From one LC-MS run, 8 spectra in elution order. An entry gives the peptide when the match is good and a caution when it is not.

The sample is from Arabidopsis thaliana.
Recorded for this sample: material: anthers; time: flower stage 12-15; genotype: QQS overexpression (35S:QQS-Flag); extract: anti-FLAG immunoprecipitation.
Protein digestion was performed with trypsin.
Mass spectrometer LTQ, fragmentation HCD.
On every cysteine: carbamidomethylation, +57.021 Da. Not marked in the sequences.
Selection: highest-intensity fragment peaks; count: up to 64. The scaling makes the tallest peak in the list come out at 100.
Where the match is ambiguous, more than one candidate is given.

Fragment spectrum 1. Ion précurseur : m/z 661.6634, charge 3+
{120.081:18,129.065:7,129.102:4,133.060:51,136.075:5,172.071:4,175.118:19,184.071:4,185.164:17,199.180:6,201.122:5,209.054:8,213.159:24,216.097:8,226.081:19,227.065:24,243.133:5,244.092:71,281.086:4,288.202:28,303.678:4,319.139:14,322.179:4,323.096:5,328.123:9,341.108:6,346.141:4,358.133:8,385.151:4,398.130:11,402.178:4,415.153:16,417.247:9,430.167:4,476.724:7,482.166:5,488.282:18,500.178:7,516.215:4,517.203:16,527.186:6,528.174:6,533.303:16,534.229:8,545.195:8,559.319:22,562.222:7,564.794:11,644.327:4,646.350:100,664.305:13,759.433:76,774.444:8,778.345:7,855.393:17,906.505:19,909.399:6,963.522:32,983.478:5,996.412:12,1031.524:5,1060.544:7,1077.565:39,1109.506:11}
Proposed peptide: SQYHPELPPCLQGTTVR
Certainty: highly likely, 90%
Other possibilities: nothing close
Precursor error: +0.2 ppm
Stretches of unproven order: S1-Q2, Y3-H4, P5-L7, P9-C10, L11-Q12, G13-V16
Matched peaks:
{120.081:18 <?>,129.065:7 <?>,129.102:4 <?>,133.060:51 <?>,136.075:5 <imm. Y>,172.071:4 <?>,175.118:19 <y1>,184.071:4 <?>,185.164:17 <?>,199.180:6 <?>,201.122:5 <?>,209.054:8 <?>,213.159:24 <?>,216.097:8 <b2>,226.081:19 <?>,227.065:24 <?>,243.133:5 <?>,244.092:71 <?>,281.086:4 <?>,288.202:28 <?>,303.678:4 <?>,319.139:14 <?>,322.179:4 <y6-H2O++>,323.096:5 <?>,328.123:9 <?>,341.108:6 <?>,346.141:4 <?>,358.133:8 <?>,385.151:4 <?>,398.130:11 <?>,402.178:4 <?>,415.153:16 <?>,417.247:9 <?>,430.167:4 <?>,476.724:7 <b8++>,482.166:5 <?>,488.282:18 <?>,500.178:7 <?>,516.215:4 <b4>,517.203:16 <?>,527.186:6 <?>,528.174:6 <?>,533.303:16 <y5>,534.229:8 <?>,545.195:8 <?>,559.319:22 <?>,562.222:7 <?>,564.794:11 <y10++>,644.327:4 <y6-NH3>,646.350:100 <?>,664.305:13 <?>,759.433:76 <?>,774.444:8 <y7>,778.345:7 <?>,855.393:17 <b7>,906.505:19 <?>,909.399:6 <?>,963.522:32 <?>,983.478:5 <?>,996.412:12 <?>,1031.524:5 <y9>,1060.544:7 <?>,1077.565:39 <?>,1109.506:11 <?>}
Further peaks fit a co-eluting peptide: DQNGFISAAELR (2+, m/z 660.83): 244.092 b2; 288.202 y2; 358.133 b3; 415.153 b4; 417.247 y3; 488.282 y4; 559.319 y5; 562.222 b5; 646.350 y6; 759.433 y7; 906.505 y8; 963.522 y9; 1077.565 y10

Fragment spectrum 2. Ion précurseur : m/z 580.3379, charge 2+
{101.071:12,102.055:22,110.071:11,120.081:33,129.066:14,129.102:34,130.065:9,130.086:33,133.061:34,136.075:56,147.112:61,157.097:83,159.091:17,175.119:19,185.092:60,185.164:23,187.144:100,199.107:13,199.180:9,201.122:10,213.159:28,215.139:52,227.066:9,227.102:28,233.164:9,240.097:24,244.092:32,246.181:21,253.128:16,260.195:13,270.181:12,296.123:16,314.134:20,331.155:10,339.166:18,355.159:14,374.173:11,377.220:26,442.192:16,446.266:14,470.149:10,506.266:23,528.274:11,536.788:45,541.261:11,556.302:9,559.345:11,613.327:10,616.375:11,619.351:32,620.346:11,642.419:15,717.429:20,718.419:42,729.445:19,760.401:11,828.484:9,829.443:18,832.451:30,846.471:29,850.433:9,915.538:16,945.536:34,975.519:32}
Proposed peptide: TLLDTGIISAR
Certainty: highly likely, 95%
Other possibilities: nothing close
Precursor error: +0.4 ppm
Stretches of unproven order: T1-L2, G6-I7, I8-A10
Matched peaks:
{101.071:12 <?>,102.055:22 <?>,110.071:11 <?>,120.081:33 <?>,129.066:14 <?>,129.102:34 <?>,130.065:9 <?>,130.086:33 <?>,133.061:34 <?>,136.075:56 <?>,147.112:61 <?>,157.097:83 <?>,159.091:17 <?>,175.119:19 <y1>,185.092:60 <?>,185.164:23 <?>,187.144:100 <a2>,199.107:13 <?>,199.180:9 <?>,201.122:10 <?>,213.159:28 <?>,215.139:52 <b2>,227.066:9 <?>,227.102:28 <?>,233.164:9 <?>,240.097:24 <?>,244.092:32 <?>,246.181:21 <?>,253.128:16 <?>,260.195:13 <?>,270.181:12 <?>,296.123:16 <?>,314.134:20 <?>,331.155:10 <?>,339.166:18 <?>,355.159:14 <?>,374.173:11 <?>,377.220:26 <?>,442.192:16 <?>,446.266:14 <y4>,470.149:10 <?>,506.266:23 <?>,528.274:11 <?>,536.788:45 <?>,541.261:11 <?>,556.302:9 <?>,559.345:11 <?>,613.327:10 <?>,616.375:11 <y6>,619.351:32 <?>,620.346:11 <?>,642.419:15 <?>,717.429:20 <y7>,718.419:42 <?>,729.445:19 <?>,760.401:11 <?>,828.484:9 <?>,829.443:18 <?>,832.451:30 <y8>,846.471:29 <?>,850.433:9 <?>,915.538:16 <?>,945.536:34 <y9>,975.519:32 <?>}

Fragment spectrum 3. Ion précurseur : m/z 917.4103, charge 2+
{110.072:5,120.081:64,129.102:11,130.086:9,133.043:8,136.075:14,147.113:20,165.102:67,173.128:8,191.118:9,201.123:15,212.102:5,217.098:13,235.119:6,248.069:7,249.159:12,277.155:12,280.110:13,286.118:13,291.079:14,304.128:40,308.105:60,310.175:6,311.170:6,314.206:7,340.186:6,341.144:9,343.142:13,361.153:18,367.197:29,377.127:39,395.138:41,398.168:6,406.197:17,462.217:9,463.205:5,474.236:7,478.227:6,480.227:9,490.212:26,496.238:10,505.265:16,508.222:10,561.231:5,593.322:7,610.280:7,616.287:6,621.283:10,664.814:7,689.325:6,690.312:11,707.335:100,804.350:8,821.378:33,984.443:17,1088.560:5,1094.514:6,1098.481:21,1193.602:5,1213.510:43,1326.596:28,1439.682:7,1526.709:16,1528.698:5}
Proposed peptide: FCSLLDNYNPNEGYK
Certainty: almost certain, 99%
Other possibilities: nothing close
Precursor error: +1.1 ppm
Stretches of unproven order: F1-C2
Matched peaks:
{110.072:5 <?>,120.081:64 <imm. F>,129.102:11 <y1-H2O>,130.086:9 <y1-NH3>,133.043:8 <imm. C(cam)>,136.075:14 <imm. Y>,147.113:20 <y1>,165.102:67 <?>,173.128:8 <internal-SL-CO>,191.118:9 <?>,201.123:15 <internal-SL>,212.102:5 <internal-NP>,217.098:13 <?>,235.119:6 <?>,248.069:7 <internal-CS>,249.159:12 <?>,277.155:12 <?>,280.110:13 <a2>,286.118:13 <?>,291.079:14 <?>,304.128:40 <?>,308.105:60 <b2>,310.175:6 <y2>,311.170:6 <?>,314.206:7 <internal-SLL>,340.186:6 <?>,341.144:9 <internal-PNE>,343.142:13 <internal-CSL-H2O>,361.153:18 <internal-CSL>,367.197:29 <y3>,377.127:39 <b3-H2O>,395.138:41 <b3>,398.168:6 <internal-PNEG>,406.197:17 <?>,462.217:9 <?>,463.205:5 <?>,474.236:7 <internal-CSLL>,478.227:6 <y4-H2O>,480.227:9 <a4>,490.212:26 <b4-H2O>,496.238:10 <y4>,505.265:16 <?>,508.222:10 <b4>,561.231:5 <internal-PNEGY>,593.322:7 <?>,610.280:7 <y5>,616.287:6 <?>,621.283:10 <?>,664.814:7 <?>,689.325:6 <y6-H2O>,690.312:11 <y6-NH3>,707.335:100 <y6>,804.350:8 <y7-NH3>,821.378:33 <y7>,984.443:17 <y8>,1088.560:5 <?>,1094.514:6 <?>,1098.481:21 <y9>,1193.602:5 <?>,1213.510:43 <y10>,1326.596:28 <y11>,1439.682:7 <y12>,1526.709:16 <y13>,1528.698:5 <?>}

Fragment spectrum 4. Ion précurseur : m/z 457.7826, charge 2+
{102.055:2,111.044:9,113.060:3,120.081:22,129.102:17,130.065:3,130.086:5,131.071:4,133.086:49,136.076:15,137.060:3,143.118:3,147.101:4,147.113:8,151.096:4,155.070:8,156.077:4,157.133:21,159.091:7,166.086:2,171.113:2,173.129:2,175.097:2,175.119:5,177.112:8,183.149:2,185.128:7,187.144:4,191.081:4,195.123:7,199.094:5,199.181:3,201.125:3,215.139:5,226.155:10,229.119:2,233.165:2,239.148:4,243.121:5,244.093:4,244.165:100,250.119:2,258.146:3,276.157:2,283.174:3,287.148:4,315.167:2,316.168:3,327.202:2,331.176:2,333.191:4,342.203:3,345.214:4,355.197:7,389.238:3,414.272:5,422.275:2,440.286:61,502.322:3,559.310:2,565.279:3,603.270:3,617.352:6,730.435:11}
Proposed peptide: ALIDLIEK
Certainty: more likely than not, 80%
Other possibilities: ALLDIIEK, less likely, 5%
The I/L forms fit the peaks equally well.
Matched peaks, assuming the first:
{102.055:2 <imm. E>,111.044:9 <?>,113.060:3 <?>,120.081:22 <?>,129.102:17 <y1-H2O>,130.065:3 <?>,130.086:5 <y1-NH3>,131.071:4 <?>,133.086:49 <?>,136.076:15 <?>,137.060:3 <?>,143.118:3 <?>,147.101:4 <?>,147.113:8 <y1>,151.096:4 <?>,155.070:8 <?>,156.077:4 <?>,157.133:21 <a2>,159.091:7 <?>,166.086:2 <?>,171.113:2 <?>,173.129:2 <?>,175.097:2 <?>,175.119:5 <?>,177.112:8 <?>,183.149:2 <?>,185.128:7 <b2>,187.144:4 <?>,191.081:4 <?>,195.123:7 <?>,199.094:5 <?>,199.181:3 <?>,201.125:3 <?>,215.139:5 <?>,226.155:10 <?>,229.119:2 <?>,233.165:2 <?>,239.148:4 <?>,243.121:5 <?>,244.093:4 <?>,244.165:100 <?>,250.119:2 <?>,258.146:3 <y2-H2O>,276.157:2 <y2>,283.174:3 <?>,287.148:4 <?>,315.167:2 <?>,316.168:3 <?>,327.202:2 <?>,331.176:2 <?>,333.191:4 <?>,342.203:3 <?>,345.214:4 <?>,355.197:7 <?>,389.238:3 <y3>,414.272:5 <?>,422.275:2 <?>,440.286:61 <?>,502.322:3 <y4>,559.310:2 <?>,565.279:3 <?>,603.270:3 <?>,617.352:6 <y5>,730.435:11 <y6>}

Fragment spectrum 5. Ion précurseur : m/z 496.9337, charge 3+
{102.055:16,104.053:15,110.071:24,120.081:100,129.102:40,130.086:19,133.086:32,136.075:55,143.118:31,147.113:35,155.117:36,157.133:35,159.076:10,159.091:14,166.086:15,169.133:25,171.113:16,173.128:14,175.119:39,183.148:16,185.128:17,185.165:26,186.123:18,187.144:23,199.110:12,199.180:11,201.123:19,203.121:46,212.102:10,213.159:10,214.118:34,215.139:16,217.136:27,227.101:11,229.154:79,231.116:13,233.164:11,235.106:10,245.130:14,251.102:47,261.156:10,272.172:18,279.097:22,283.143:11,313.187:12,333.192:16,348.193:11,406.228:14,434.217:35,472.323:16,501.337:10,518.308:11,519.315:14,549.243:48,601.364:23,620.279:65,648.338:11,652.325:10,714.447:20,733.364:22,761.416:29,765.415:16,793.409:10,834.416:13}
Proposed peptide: VNVAGTLTLADVCR
Certainty: almost certain, 99%
Other possibilities: nothing close
Precursor error: +1.8 ppm
Stretches of unproven order: V1-N2, A4-L7, V12-C13
Matched peaks:
{102.055:16 <?>,104.053:15 <?>,110.071:24 <?>,120.081:100 <?>,129.102:40 <?>,130.086:19 <?>,133.086:32 <?>,136.075:55 <?>,143.118:31 <?>,147.113:35 <?>,155.117:36 <?>,157.133:35 <?>,159.076:10 <?>,159.091:14 <?>,166.086:15 <?>,169.133:25 <?>,171.113:16 <?>,173.128:14 <?>,175.119:39 <y1>,183.148:16 <?>,185.128:17 <?>,185.165:26 <?>,186.123:18 <a2>,187.144:23 <?>,199.110:12 <?>,199.180:11 <?>,201.123:19 <?>,203.121:46 <?>,212.102:10 <?>,213.159:10 <?>,214.118:34 <b2>,215.139:16 <?>,217.136:27 <?>,227.101:11 <?>,229.154:79 <?>,231.116:13 <?>,233.164:11 <?>,235.106:10 <?>,245.130:14 <?>,251.102:47 <?>,261.156:10 <?>,272.172:18 <?>,279.097:22 <?>,283.143:11 <?>,313.187:12 <b3>,333.192:16 <?>,348.193:11 <?>,406.228:14 <?>,434.217:35 <y3>,472.323:16 <?>,501.337:10 <?>,518.308:11 <?>,519.315:14 <?>,549.243:48 <y4>,601.364:23 <?>,620.279:65 <y5>,648.338:11 <?>,652.325:10 <?>,714.447:20 <?>,733.364:22 <y6>,761.416:29 <?>,765.415:16 <?>,793.409:10 <?>,834.416:13 <y7>}

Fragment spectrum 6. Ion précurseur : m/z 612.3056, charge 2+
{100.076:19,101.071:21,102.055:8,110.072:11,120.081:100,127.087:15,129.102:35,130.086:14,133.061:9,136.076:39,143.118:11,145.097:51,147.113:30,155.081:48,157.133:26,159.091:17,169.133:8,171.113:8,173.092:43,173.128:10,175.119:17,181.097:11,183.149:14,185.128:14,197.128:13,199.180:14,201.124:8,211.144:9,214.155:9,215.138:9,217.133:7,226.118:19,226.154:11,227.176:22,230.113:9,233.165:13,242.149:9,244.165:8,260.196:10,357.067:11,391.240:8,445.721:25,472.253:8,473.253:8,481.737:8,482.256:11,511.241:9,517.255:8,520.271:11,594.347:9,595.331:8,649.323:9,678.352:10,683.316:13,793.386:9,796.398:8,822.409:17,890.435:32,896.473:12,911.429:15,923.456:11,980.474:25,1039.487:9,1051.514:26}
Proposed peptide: ALQDLYDVMR
Certainty: highly likely, 90%
Other possibilities: nothing close
Precursor error: -4.1 ppm
Stretches of unproven order: A1-L2, Y6-M9
Matched peaks:
{100.076:19 <?>,101.071:21 <imm. Q>,102.055:8 <?>,110.072:11 <?>,120.081:100 <?>,127.087:15 <?>,129.102:35 <?>,130.086:14 <?>,133.061:9 <?>,136.076:39 <imm. Y>,143.118:11 <?>,145.097:51 <?>,147.113:30 <?>,155.081:48 <?>,157.133:26 <a2>,159.091:17 <?>,169.133:8 <?>,171.113:8 <?>,173.092:43 <?>,173.128:10 <?>,175.119:17 <y1>,181.097:11 <?>,183.149:14 <?>,185.128:14 <b2>,197.128:13 <?>,199.180:14 <?>,201.124:8 <?>,211.144:9 <?>,214.155:9 <?>,215.138:9 <?>,217.133:7 <?>,226.118:19 <?>,226.154:11 <?>,227.176:22 <?>,230.113:9 <?>,233.165:13 <?>,242.149:9 <?>,244.165:8 <?>,260.196:10 <?>,357.067:11 <?>,391.240:8 <?>,445.721:25 <?>,472.253:8 <?>,473.253:8 <?>,481.737:8 <?>,482.256:11 <?>,511.241:9 <y8-H2O++>,517.255:8 <?>,520.271:11 <?>,594.347:9 <?>,595.331:8 <?>,649.323:9 <?>,678.352:10 <?>,683.316:13 <y5>,793.386:9 <?>,796.398:8 <y6>,822.409:17 <?>,890.435:32 <?>,896.473:12 <?>,911.429:15 <y7>,923.456:11 <?>,980.474:25 <?>,1039.487:9 <y8>,1051.514:26 <?>}

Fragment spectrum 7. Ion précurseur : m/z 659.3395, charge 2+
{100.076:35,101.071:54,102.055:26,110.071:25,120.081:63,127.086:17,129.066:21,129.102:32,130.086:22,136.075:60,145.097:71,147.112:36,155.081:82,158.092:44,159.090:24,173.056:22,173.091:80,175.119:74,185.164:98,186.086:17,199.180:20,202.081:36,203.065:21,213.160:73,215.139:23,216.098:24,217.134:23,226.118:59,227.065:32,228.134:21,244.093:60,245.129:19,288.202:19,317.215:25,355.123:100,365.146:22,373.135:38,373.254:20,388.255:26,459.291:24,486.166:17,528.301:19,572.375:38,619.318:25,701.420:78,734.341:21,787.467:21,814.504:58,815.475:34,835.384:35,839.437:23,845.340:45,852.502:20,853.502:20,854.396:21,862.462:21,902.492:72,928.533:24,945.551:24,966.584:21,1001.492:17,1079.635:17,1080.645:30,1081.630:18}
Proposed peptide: EDQMLELAAGLK
Certainty: almost certain, 99%
Other possibilities: nothing close
Precursor error: -0.1 ppm
Stretches of unproven order: E1-Q3, G10-L11
Matched peaks:
{100.076:35 <?>,101.071:54 <imm. Q>,102.055:26 <a1>,110.071:25 <?>,120.081:63 <?>,127.086:17 <?>,129.066:21 <?>,129.102:32 <y1-H2O>,130.086:22 <y1-NH3>,136.075:60 <?>,145.097:71 <?>,147.112:36 <y1>,155.081:82 <?>,158.092:44 <?>,159.090:24 <?>,173.056:22 <?>,173.091:80 <?>,175.119:74 <?>,185.164:98 <?>,186.086:17 <?>,199.180:20 <?>,202.081:36 <?>,203.065:21 <?>,213.160:73 <?>,215.139:23 <?>,216.098:24 <?>,217.134:23 <?>,226.118:59 <?>,227.065:32 <b2-H2O>,228.134:21 <?>,244.093:60 <?>,245.129:19 <?>,288.202:19 <?>,317.215:25 <y3>,355.123:100 <b3-H2O>,365.146:22 <?>,373.135:38 <b3>,373.254:20 <?>,388.255:26 <y4>,459.291:24 <y5>,486.166:17 <b4-H2O>,528.301:19 <y10-H2O++>,572.375:38 <y6>,619.318:25 <?>,701.420:78 <y7>,734.341:21 <?>,787.467:21 <?>,814.504:58 <y8>,815.475:34 <?>,835.384:35 <?>,839.437:23 <?>,845.340:45 <?>,852.502:20 <?>,853.502:20 <?>,854.396:21 <?>,862.462:21 <?>,902.492:72 <?>,928.533:24 <?>,945.551:24 <y9>,966.584:21 <?>,1001.492:17 <?>,1079.635:17 <?>,1080.645:30 <?>,1081.630:18 <?>}

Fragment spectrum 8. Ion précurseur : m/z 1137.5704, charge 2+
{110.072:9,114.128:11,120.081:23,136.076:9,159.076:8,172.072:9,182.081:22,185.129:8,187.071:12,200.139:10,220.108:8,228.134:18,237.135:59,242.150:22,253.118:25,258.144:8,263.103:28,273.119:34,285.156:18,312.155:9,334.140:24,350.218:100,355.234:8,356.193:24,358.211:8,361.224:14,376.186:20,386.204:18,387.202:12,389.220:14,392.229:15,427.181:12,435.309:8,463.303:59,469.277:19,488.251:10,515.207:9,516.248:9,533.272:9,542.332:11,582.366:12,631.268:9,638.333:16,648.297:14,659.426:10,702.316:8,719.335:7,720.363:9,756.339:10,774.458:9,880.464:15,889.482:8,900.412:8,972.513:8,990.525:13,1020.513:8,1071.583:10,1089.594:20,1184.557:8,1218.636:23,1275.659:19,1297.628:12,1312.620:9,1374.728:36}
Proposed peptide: AIGFIDTMIEYSYNNGPIQK
Certainty: highly likely, 90%
Other possibilities: nothing close
Precursor error: +9.9 ppm
Stretches of unproven order: A1-I2, I5-I9, E10-Y11, S12-N15, G16-K20
Matched peaks:
{110.072:9 <?>,114.128:11 <?>,120.081:23 <imm. F>,136.076:9 <imm. Y>,159.076:8 <?>,172.072:9 <?>,182.081:22 <?>,185.129:8 <b2>,187.071:12 <?>,200.139:10 <?>,220.108:8 <?>,228.134:18 <?>,237.135:59 <?>,242.150:22 <b3>,253.118:25 <?>,258.144:8 <y2-NH3>,263.103:28 <?>,273.119:34 <?>,285.156:18 <?>,312.155:9 <?>,334.140:24 <?>,350.218:100 <?>,355.234:8 <?>,356.193:24 <?>,358.211:8 <?>,361.224:14 <a4>,376.186:20 <?>,386.204:18 <?>,387.202:12 <?>,389.220:14 <b4>,392.229:15 <?>,427.181:12 <?>,435.309:8 <?>,463.303:59 <?>,469.277:19 <?>,488.251:10 <?>,515.207:9 <?>,516.248:9 <?>,533.272:9 <?>,542.332:11 <y5>,582.366:12 <?>,631.268:9 <?>,638.333:16 <?>,648.297:14 <y11-NH3++>,659.426:10 <?>,702.316:8 <?>,719.335:7 <?>,720.363:9 <?>,756.339:10 <?>,774.458:9 <?>,880.464:15 <?>,889.482:8 <?>,900.412:8 <?>,972.513:8 <?>,990.525:13 <?>,1020.513:8 <y9>,1071.583:10 <?>,1089.594:20 <?>,1184.557:8 <?>,1218.636:23 <?>,1275.659:19 <?>,1297.628:12 <?>,1312.620:9 <y11>,1374.728:36 <?>}